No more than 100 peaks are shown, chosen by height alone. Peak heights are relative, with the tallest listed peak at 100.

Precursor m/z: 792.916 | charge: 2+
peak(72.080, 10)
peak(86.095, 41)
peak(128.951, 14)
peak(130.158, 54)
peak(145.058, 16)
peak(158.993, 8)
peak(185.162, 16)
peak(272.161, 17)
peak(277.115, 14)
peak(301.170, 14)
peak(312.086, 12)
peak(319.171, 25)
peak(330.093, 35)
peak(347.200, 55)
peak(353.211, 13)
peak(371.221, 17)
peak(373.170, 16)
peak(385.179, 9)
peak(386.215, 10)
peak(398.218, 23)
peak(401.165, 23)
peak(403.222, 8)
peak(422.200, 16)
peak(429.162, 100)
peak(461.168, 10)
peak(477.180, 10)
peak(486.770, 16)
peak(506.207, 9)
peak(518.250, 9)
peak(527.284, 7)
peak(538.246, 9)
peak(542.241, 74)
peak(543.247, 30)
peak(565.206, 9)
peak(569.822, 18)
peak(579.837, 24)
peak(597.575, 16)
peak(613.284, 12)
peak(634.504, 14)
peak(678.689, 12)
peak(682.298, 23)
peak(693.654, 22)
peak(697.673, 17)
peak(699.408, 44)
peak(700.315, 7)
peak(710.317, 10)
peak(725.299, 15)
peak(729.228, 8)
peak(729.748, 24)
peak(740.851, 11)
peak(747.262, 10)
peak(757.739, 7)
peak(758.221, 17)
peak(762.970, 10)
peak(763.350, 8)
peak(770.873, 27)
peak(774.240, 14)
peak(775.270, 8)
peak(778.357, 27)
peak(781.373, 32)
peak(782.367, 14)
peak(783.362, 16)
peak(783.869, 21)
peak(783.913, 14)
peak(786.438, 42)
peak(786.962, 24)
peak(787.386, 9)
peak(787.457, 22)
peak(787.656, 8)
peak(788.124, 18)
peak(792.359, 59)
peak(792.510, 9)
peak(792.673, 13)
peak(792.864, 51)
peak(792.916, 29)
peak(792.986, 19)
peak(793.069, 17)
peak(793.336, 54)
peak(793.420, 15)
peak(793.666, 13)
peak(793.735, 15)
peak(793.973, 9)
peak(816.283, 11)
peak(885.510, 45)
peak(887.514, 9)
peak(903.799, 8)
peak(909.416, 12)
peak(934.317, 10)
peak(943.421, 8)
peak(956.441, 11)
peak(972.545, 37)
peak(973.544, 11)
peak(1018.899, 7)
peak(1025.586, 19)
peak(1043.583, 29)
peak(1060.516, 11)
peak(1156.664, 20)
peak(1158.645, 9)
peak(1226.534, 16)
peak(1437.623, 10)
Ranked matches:
#1 (fo)-EDGVIASVSGPVVTAR (90%)
Modifications: formylation on the N-terminus
Elemental formula: C67H113N19O25
Theoretical neutral mass: 1583.8155 Da
Bond coverage: 9 of 15
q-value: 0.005
From protein: A-type ATP synthase subunit A (atpA, I3R1D1)
Stretches of unproven order: E1-G3, P11-V13, T14-R16
Marked peaks:
72.08 V immonium
86.10 L/I immonium
145.06 int. SG
272.16 int. IAS
312.09 b3-H2O
330.09 b3
347.20 y3
401.17 a4
429.16 b4
486.77 y10 2+
542.24 b5
543.25 b5 iso1
569.82 y12-H2O 2+
613.28 b6
682.30 b7-H2O
699.41 y7
700.32 b7
781.37 b8-H2O
783.91 parent-H2O 2+
786.44 y8
792.92 parent 2+
885.51 y9
943.42 b10
972.55 y10
973.54 y10 iso1
1025.59 y11-H2O
1043.58 y11
1156.66 y12

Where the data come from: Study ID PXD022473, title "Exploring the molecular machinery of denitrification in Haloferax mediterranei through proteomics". The biological source of the sample is Haloferax mediterranei ATCC 33500. Recorded for this sample: strain: R-4 (ATCC 33500); material: membrane fraction (detergent micelles); genotype: wild type; treatment: anaerobic with 50 mM nitrate (denitrifying); time: 6 days anaerobic incubation; medium: 20% salt water with 0.5% yeast extract; extract: Triton X-100 solubilised membrane proteins; method: reversed-phase peptide LC, positive ESI QTOF, Auto MS/MS. The peptides result from digestion with trypsin. Precursors were fragmented using CID.